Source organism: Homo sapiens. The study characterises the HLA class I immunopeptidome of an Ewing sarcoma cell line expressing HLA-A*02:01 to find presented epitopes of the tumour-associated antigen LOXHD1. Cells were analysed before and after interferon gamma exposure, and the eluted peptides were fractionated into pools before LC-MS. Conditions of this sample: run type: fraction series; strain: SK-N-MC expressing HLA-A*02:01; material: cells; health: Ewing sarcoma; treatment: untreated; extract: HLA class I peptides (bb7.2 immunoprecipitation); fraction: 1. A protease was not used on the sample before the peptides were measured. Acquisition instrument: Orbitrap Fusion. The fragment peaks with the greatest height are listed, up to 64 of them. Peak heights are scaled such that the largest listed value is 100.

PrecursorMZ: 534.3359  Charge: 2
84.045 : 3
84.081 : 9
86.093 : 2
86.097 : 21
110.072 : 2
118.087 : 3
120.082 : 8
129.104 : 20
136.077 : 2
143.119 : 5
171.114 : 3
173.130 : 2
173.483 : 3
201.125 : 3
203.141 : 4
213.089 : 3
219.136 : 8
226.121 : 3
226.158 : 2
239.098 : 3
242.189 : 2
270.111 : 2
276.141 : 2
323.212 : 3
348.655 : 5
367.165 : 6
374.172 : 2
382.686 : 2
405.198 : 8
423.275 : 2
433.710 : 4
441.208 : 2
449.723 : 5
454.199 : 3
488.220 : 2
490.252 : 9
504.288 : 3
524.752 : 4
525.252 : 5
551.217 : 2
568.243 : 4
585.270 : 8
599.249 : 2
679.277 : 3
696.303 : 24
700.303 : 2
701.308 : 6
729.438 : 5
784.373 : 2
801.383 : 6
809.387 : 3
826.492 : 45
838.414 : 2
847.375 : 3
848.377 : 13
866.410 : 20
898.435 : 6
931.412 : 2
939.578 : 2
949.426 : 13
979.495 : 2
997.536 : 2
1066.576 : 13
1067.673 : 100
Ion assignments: precursor (1067.673), y7 (826.492), immonium L/I (86.097), immonium K-NH3 (84.081), immonium F (120.082), y6 (729.438), y4 (504.288), immonium Q-NH3 (84.045), b2 (242.189), y8 (939.578)
Match: KLPPKPQFL [0.95]
Molecular formula: C53H86N12O11; Calculated monoisotopic mass: 1066.6539 Da; Explained intensity: 43%; Backbone bonds with an ion: 4 of 8; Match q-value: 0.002; Neutral mass: 1066.657 Da
Probably co-isolated: GLPPGDSNQLA, charge 2, m/z 534.77; its peaks: b2 (171.114), y2 (203.141), y8 (801.383), b9 (866.410), y9 (898.435), b10 (979.495)